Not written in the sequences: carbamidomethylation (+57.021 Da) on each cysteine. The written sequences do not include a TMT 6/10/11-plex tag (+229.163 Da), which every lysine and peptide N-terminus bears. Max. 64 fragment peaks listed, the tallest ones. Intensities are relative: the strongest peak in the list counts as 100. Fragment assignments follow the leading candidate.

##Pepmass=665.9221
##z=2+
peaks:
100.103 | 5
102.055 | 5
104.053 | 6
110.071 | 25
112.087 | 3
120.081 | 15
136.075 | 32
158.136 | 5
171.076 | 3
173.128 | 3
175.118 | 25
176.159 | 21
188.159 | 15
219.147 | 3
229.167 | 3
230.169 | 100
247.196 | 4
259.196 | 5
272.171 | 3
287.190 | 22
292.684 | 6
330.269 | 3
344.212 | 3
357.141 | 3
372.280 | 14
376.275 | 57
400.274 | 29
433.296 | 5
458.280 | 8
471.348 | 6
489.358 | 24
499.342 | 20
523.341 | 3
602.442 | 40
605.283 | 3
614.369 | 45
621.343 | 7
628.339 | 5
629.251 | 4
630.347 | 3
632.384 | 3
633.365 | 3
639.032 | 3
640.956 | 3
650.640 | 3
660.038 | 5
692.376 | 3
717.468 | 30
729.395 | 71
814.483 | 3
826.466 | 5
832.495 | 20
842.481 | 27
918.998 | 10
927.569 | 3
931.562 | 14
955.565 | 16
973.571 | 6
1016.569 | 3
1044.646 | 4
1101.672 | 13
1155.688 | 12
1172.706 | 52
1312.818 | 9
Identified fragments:
tag ion: 230.169
a_1: 259.196
b_1: 287.190
a_2: 372.280
y_1: 376.275
b_2: 400.274
a_3: 471.348
y_2: 489.358
b_3: 499.342
y_3: 602.442
b_4: 614.369
y_4: 717.468
b_5: 729.395
y_5-18: 814.483
y_5: 832.495
b_6: 842.481
a_7: 927.569
y_6: 931.562
b_7: 955.565
y_7: 1044.646
Candidate: GLVDDILK
Conf.: 0.99
Modifications: only the fixed ones | Formula: C55[13C]8H109N11[15N]2O17 | Calculated monoisotopic mass: 1329.8273 Da | Mass error: +1.7 ppm | Share of listed intensity explained: 60% | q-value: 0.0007 | Protein's organism: Nematostella vectensis | Order not shown by the fragments: none

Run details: The origin of the sample is Nematostella vectensis. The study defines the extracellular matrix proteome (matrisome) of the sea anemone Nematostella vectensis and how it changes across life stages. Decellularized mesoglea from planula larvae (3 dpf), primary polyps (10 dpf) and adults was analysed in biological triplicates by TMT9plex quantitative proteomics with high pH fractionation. Conditions of this sample: material: decellularized mesoglea (extracellular matrix). For digestion, trypsin was used. Acquisition instrument: Q Exactive.